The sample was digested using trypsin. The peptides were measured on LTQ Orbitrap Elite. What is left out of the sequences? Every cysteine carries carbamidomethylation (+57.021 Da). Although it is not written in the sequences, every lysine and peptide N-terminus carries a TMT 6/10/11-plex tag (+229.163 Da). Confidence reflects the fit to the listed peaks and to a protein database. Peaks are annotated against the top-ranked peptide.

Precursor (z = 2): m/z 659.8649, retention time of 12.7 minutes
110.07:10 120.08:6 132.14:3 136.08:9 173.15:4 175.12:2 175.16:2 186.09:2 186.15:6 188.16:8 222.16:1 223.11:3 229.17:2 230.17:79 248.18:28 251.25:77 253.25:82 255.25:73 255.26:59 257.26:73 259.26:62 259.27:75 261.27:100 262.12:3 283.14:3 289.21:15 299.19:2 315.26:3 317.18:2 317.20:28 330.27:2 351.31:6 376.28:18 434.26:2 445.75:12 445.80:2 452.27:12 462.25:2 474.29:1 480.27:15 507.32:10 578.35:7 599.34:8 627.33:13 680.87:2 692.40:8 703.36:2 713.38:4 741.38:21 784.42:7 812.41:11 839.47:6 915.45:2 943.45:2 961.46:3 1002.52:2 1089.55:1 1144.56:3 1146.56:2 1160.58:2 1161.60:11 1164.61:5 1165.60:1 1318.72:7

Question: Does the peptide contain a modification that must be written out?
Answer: No.

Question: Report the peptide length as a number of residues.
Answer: Length: 7 residues.

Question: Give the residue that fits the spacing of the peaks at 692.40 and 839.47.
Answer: The distance between the peaks is 147.07, which fits the residue mass of phenylalanine (F), 147.07.

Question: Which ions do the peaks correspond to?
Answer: 376.28 is y(1) +K, 507.32 is y(2) +M, 578.35 is y(3) +A, 692.40 is y(4) +N, 839.47 is y(5) +F, 317.20 is b(1) +S, 480.27 is b(2) +Y, 627.33 is b(3) +F, 741.38 is b(4) +N, 812.41 is b(5) +A, 943.45 is b(6) +M, 462.25 is b(2)-H2O, 289.21 is a(1), 452.27 is a(2), 599.34 is a(3), 713.38 is a(4), 784.42 is a(5), 915.45 is a(6), 1318.72 is precursor, 120.08 is F immonium, 136.08 is Y immonium, 230.17 is cleaved tag

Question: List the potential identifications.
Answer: SYFNAMK [99%]